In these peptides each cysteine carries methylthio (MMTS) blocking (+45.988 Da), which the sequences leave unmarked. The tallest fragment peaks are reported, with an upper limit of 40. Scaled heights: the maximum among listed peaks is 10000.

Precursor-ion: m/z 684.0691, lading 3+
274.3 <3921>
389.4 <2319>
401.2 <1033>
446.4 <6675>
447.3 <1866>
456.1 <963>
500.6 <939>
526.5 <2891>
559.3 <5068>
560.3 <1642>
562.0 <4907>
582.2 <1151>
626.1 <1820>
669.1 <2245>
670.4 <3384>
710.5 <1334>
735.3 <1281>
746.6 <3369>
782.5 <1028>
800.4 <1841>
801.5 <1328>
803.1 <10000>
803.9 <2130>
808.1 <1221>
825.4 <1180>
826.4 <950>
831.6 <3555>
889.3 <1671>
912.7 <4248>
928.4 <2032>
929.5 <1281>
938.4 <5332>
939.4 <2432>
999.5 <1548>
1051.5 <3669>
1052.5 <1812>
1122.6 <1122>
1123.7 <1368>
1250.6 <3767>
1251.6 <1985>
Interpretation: LILELQDILAQLQIGDVR (99%)
Modified residues: none; Chemical formula: C92H160N24O28; Monoisotopic mass: 2049.1834 Da; Precursor mass error: +1.0 ppm; Explained intensity: 81%; Backbone bonds with an ion: 11 of 17; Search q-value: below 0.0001; Protein: Caprin-1 dimerization domain-containing protein (BEMITA_LOCUS8151, A0A9P0AAY3); Position in protein: 111-128; Taxon: Bemisia tabaci; Observed mass: 2049.185 Da; Stretches of unproven order: L3-L5, L12-Q13, V17-R18
Identified fragments: {"274.3": "y2", "446.4": "y4", "447.3": "y4 isotope", "500.6": "y9++", "526.5": "b9++", "559.3": "y5", "560.3": "y5 isotope", "562.0": "b10++", "582.2": "b5", "626.1": "b11++", "710.5": "b6", "735.3": "y13++", "746.6": "b13++", "782.5": "y7-H2O or y14-H2O++", "800.4": "y7", "803.1": "b14++", "825.4": "b7", "831.6": "b15++", "889.3": "b16++", "912.7": "y16++", "928.4": "y8", "929.5": "y8 isotope", "938.4": "b8 or b17++", "999.5": "y9", "1051.5": "b9", "1052.5": "b9 isotope", "1122.6": "b10", "1250.6": "b11", "1251.6": "b11 isotope"}

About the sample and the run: The sample was taken from Bemisia tabaci. Enzyme used for proteolysis: trypsin. The data come from LTQ Orbitrap Velos. The fragment scans are low resolution (about ±0.5 m/z).